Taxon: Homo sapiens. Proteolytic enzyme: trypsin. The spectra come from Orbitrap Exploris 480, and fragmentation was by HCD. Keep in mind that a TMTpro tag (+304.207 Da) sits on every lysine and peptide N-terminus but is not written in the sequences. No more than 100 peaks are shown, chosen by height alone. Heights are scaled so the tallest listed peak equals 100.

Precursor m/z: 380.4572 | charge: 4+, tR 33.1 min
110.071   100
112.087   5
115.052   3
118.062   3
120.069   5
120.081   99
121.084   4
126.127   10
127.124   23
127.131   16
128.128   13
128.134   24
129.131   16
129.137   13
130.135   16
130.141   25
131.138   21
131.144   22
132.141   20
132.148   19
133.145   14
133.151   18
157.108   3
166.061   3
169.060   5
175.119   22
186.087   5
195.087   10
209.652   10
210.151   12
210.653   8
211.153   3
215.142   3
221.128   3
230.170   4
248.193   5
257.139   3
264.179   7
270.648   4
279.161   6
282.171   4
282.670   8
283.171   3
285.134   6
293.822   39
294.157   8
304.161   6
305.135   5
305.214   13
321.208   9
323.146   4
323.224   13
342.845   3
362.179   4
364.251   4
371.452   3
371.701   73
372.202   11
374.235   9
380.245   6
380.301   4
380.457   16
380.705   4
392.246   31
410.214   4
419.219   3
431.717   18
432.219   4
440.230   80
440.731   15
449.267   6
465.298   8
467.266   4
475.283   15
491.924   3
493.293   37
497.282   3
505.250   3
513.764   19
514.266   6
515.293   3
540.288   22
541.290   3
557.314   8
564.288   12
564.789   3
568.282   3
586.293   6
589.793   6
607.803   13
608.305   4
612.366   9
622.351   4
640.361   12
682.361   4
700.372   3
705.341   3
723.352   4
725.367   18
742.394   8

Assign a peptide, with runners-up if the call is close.
STFHGQPRER
Estimated confidence: high, 99%
Runners-up: n/a

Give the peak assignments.
110.07 → imm(H)
112.09 → imm(R-NH3)
120.08 → imm(F)
121.08 → imm(F) iso1
126.13 → tag reporter
127.12 → tag reporter
127.13 → tag reporter
128.13 → tag reporter
128.13 → tag reporter
129.13 → tag reporter
129.14 → tag reporter
130.14 → tag reporter
130.14 → tag reporter
131.14 → tag reporter
131.14 → tag reporter
132.14 → tag reporter
132.15 → tag reporter
133.15 → tag reporter
133.15 → tag reporter
157.11 → y1-H2O
175.12 → y1
186.09 → int. GQ
195.09 → int. HG
257.14 → int. FH-CO
270.65 → y4-NH3++
279.16 → y4++
285.13 → int. FH
293.82 → y7+++
294.16 → y7+++ iso1
304.16 → y2
305.21 → intact tag
323.15 → int. HGQ
342.85 → y8+++
364.25 → a1
371.70 → y6++
372.20 → y6++ iso1
380.46 → precursor++++
380.71 → precursor++++ iso1
392.25 → b1
431.72 → y7-NH3++
432.22 → y7-NH3++ iso1
440.23 → y7++
440.73 → y7++ iso1
465.30 → a2
475.28 → b2-H2O
493.29 → b2
505.25 → y8-NH3++
513.76 → y8++
514.27 → y8++ iso1
540.29 → y4-NH3
541.29 → y4-NH3 iso1
557.31 → y4
564.29 → y9++
564.79 → y9++ iso1
612.37 → a3
622.35 → b3-H2O
640.36 → b3
725.37 → y6-NH3
742.39 → y6